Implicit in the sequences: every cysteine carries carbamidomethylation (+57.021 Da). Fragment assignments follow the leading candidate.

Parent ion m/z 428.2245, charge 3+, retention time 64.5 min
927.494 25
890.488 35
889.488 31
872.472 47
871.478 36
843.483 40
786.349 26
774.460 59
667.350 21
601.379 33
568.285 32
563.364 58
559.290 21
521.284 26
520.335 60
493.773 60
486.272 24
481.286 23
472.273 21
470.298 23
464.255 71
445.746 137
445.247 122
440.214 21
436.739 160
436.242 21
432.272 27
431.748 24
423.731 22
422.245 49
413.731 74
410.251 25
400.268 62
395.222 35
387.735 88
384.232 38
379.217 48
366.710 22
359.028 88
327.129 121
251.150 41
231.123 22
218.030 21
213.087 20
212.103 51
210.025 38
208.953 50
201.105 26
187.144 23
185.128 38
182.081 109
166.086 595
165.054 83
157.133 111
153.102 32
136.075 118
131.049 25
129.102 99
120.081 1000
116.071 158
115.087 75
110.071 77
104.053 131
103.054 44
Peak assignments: immonium M (104.053); immonium H (110.071); immonium F (120.081); a2 (157.133); y1 (166.086); b2 (185.128); internal-PN (212.103); internal-DP (213.087); internal-HL (251.150); internal-PND (327.129); b7-NH3++ (379.217); b7++ (387.735); b4-H2O (432.272); b8-H2O++ (436.242); internal-LPND (440.214); b8++ (445.247); b8++ iso1 (445.746); b9++ (493.773); b10++ (559.290); b5 (563.364); b7 (774.460); b8-H2O (871.478); b8 (889.488)
ID: ALKHLPNDPMF
Match confidence: 0.99
Modifications: none
Formula: C59H91N15O15S
Error: -1.8 ppm
Organism: Homo sapiens
Neutral mass: 1281.652 Da
Order not fixed by the main ion series: A1-L2, K3-L5, P6-N7

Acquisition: Organism of origin: Homo sapiens. Recorded for this sample: material: prefrontal cortex, sarkosyl-insoluble filament extract; clinical group: FTLD-TDP type C; extract: sarkosyl-insoluble, chymotrypsin digest; fraction: 4. Proteins were subjected to digestion with chymotrypsin. Acquired on Q Exactive Plus with HCD.